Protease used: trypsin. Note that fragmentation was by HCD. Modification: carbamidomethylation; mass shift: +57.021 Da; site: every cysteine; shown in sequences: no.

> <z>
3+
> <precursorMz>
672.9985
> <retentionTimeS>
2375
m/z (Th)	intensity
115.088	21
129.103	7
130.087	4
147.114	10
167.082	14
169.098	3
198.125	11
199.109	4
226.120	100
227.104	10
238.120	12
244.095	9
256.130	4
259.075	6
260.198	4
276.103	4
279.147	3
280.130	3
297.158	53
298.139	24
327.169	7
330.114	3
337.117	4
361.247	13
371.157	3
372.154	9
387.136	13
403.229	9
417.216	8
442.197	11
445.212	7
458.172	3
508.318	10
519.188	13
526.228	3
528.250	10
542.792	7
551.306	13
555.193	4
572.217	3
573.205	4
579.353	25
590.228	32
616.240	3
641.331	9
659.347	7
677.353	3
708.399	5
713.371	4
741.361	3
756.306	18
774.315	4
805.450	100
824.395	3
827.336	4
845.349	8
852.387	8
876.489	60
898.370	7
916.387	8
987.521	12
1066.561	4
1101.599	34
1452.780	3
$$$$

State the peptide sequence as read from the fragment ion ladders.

The neutral mass is 2015.974 Da for the 3+ precursor at m/z 672.9985.

y ladder, read from the C-terminal end, beginning with water plus a proton (19.018):
y1 147.114: +128.096 = K
y2 260.198: +113.084 = L/I
y3 361.247: +101.049 = T
y4 508.318: +147.071 = F
y5 579.353: +71.035 = A
y6 708.399: +129.046 = E
y7 805.450: +97.051 = P
y8 876.489: +71.039 = A
y10 1101.599: +225.110 = a gap that fits P + Q (order open)
Delta (MH+ - last y): 915.38 = an unresolved gap

b ladder, starting at 1.007 for a proton, read from the N-terminus:
b2 244.095: +243.088 = a gap that fits D + Q, or E + N, or G + W (order open)
b3 372.154: +128.059 = Q
b4 519.188: +147.034 = M(+15.99)
b5 590.228: +71.040 = A
b7 774.315: +184.087 = a gap that fits P + S (order open)
b8 845.349: +71.034 = A
b9 916.387: +71.038 = A

Sequence with mass gaps: [243.088]QM[Oxidation]A[184.087]AA[225.110]APEAFTLK. L is written for L/I.

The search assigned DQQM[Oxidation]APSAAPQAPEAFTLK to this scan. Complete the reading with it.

243.088: DQ, 243.086 by calculation
184.087: PS, 184.085 by calculation
225.110: PQ, 225.111 by calculation
Whole peptide: calculated 2015.962 Da, measured 2015.974.

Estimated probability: 0.99
Ion assignments: y1 = 147.114; y2 = 260.198; y3 = 361.247; y4 = 508.318; y5 = 579.353; y6 = 708.399; y7 = 805.450; y7^2 = 403.229; y8 = 876.489; y10 = 1101.599; y10^2 = 551.306; b2 = 244.095; b3 = 372.154; b4 = 519.188; b5 = 590.228; b7 = 774.315; b8 = 845.349; b9 = 916.387; y1-H2O = 129.103; y1-NH3 = 130.087; y9-NH3 = 987.521; y10-NH3^2 = 542.792; b5-CH4SO = 526.228; b5-H2O = 572.217; b5-NH3 = 573.205; b7-H2O = 756.306; b8-H2O = 827.336; b9-CH4SO = 852.387; b9-H2O = 898.370; AP internal = 169.098; PQ-CO internal = 198.125; PE-CO internal = 199.109; PQ internal = 226.120; PE internal = 227.104; APS-H2O internal = 238.120; APS internal = 256.130; QM[Oxidation] internal = 276.103; APE-H2O internal = 280.130; APQ internal = 297.158; APE internal = 298.139; APSA internal = 327.169; PEAF internal = 445.212; PEAFTL internal = 659.347